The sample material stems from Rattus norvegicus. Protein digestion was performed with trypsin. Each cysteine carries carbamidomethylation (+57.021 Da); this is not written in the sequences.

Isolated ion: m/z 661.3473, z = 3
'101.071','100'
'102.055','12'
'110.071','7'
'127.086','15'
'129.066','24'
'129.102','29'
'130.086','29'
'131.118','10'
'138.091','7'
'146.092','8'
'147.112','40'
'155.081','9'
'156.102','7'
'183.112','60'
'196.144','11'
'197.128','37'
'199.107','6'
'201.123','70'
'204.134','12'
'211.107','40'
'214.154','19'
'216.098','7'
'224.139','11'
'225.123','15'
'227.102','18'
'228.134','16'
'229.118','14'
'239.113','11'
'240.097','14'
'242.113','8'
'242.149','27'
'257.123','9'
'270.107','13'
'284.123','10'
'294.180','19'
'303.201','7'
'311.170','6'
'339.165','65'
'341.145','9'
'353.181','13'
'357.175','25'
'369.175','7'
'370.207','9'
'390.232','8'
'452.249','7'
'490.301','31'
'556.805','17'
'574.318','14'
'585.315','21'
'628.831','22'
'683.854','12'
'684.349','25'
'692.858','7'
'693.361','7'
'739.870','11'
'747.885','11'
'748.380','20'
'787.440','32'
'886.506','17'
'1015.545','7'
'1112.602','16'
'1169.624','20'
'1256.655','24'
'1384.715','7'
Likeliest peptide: EVQLQQSGPEVGRPGSSVK
Certainty: firm, 99%
Error: -1.4 ppm
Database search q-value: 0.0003
Fragment annotation:
'101.071','100' <immonium Q>
'102.055','12' <a1>
'110.071','7' <unassigned>
'127.086','15' <int. GP-28>
'129.066','24' <unassigned>
'129.102','29' <y1-18>
'130.086','29' <y1-17>
'131.118','10' <unassigned>
'138.091','7' <unassigned>
'146.092','8' <unassigned>
'147.112','40' <y1>
'155.081','9' <int. GP>
'156.102','7' <unassigned>
'183.112','60' <unassigned>
'196.144','11' <unassigned>
'197.128','37' <unassigned>
'199.107','6' <int. PE-28>
'201.123','70' <a2>
'204.134','12' <unassigned>
'211.107','40' <b2-18>
'214.154','19' <int. QL-28>
'216.098','7' <int. QS>
'224.139','11' <unassigned>
'225.123','15' <unassigned>
'227.102','18' <int. PE>
'228.134','16' <int. VQ>
'229.118','14' <b2>
'239.113','11' <unassigned>
'240.097','14' <unassigned>
'242.113','8' <int. SGP>
'242.149','27' <int. QL>
'257.123','9' <int. QQ>
'270.107','13' <unassigned>
'284.123','10' <int. GPE>
'294.180','19' <unassigned>
'303.201','7' <unassigned>
'311.170','6' <unassigned>
'339.165','65' <b3-18>
'341.145','9' <unassigned>
'353.181','13' <unassigned>
'357.175','25' <b3>
'369.175','7' <unassigned>
'370.207','9' <int. QLQ>
'390.232','8' <unassigned>
'452.249','7' <b4-18>
'490.301','31' <unassigned>
'556.805','17' <y11(2+)>
'574.318','14' <y6>
'585.315','21' <y12(2+)>
'628.831','22' <y13(2+)>
'683.854','12' <y14-18(2+)>
'684.349','25' <y14-17(2+)>
'692.858','7' <y14(2+)>
'693.361','7' <y14(2+) iso1>
'739.870','11' <unassigned>
'747.885','11' <y15-18(2+)>
'748.380','20' <y15-17(2+)>
'787.440','32' <y8>
'886.506','17' <y9>
'1015.545','7' <y10>
'1112.602','16' <y11>
'1169.624','20' <y12>
'1256.655','24' <y13>
'1384.715','7' <y14>